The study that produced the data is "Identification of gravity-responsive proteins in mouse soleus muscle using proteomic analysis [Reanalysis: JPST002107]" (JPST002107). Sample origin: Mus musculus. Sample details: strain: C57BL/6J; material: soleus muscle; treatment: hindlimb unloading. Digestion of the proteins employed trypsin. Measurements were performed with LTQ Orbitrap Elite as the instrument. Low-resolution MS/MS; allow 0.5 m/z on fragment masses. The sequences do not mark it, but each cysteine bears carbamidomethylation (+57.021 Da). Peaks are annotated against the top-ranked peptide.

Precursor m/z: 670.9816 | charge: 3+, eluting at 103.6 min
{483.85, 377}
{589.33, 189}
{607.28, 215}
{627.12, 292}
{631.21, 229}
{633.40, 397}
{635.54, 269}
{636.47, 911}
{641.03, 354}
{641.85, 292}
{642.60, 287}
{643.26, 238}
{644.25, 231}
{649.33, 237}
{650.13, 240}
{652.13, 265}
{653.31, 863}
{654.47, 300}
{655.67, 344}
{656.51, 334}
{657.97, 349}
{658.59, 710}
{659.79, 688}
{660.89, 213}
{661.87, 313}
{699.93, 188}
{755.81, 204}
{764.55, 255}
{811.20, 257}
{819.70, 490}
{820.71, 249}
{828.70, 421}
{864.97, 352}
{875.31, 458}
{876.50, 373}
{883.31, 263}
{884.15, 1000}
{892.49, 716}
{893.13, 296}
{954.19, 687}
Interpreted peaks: nothing assigned
Match: no peptide assigned
Neutral mass: 2009.923 Da